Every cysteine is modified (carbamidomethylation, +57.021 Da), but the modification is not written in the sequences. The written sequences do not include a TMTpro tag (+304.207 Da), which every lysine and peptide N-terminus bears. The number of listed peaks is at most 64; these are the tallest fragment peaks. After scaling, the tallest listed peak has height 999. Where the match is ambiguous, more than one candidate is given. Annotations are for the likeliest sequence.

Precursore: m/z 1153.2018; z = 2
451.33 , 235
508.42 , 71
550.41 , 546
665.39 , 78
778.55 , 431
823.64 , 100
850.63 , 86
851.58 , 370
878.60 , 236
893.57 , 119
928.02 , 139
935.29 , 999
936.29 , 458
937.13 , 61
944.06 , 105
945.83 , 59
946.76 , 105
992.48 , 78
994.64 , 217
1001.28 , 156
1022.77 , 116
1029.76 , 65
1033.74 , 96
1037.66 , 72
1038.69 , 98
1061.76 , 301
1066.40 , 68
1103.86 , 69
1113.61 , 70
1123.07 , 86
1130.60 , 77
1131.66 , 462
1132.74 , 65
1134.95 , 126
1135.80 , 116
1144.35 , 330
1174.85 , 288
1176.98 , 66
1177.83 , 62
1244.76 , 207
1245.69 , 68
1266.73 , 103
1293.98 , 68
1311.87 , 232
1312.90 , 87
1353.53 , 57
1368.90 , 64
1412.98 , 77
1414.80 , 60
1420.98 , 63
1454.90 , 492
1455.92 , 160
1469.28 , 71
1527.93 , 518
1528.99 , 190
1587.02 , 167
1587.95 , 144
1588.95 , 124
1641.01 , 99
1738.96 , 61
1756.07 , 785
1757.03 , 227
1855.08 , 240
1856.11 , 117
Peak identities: 451.33 -> y1, 550.41 -> y2, 665.39 -> y3, 778.55 -> y4, 893.57 -> y5, 994.64 -> y6, 1131.66 -> y7, 1244.76 -> y8, 1454.90 -> y10, 944.06 -> y11++, 851.58 -> b2, 1061.76 -> b4, 1174.85 -> b5, 1311.87 -> b6, 1412.98 -> b7, 1527.93 -> b8, 1641.01 -> b9, 1756.07 -> b10, 878.60 -> b10++, 1855.08 -> b11, 928.02 -> b11++, 1113.61 -> y7-H2O, 935.29 -> y11-H2O++, 1293.98 -> b6-H2O, 1738.96 -> b10-NH3, 823.64 -> a2, 1033.74 -> a4, 1144.35 -> parent-H2O++, 1132.74 -> y7 isotope, 1245.69 -> y8 isotope, 1312.90 -> b6 isotope, 1455.92 -> y10 isotope, 1528.99 -> b8 isotope, 1757.03 -> b10 isotope, 1856.11 -> b11 isotope
Suggested sequence: NKPILHTDLDVK
Posterior probability: 0.99
Modifications: only the fixed ones
Monoisotopic mass: 2304.3987 Da
Precursor mass error: -4.2 ppm
Cleavages seen: 10 of 11
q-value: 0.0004
From protein: CCR4-NOT transcription complex subunit 1 (CNOT1, A5YKK6)
Residues: 1207-1218
Protein's organism: Homo sapiens
Neutral mass: 2304.389 Da
Order not fixed by the main ion series: P3-I4

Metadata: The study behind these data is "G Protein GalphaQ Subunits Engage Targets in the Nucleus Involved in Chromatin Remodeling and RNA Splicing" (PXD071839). This one is from Homo sapiens. Peptides were produced with trypsin as the protease. Acquisition: CID on Orbitrap Fusion. Expect fragment mass errors of up to 0.5 m/z.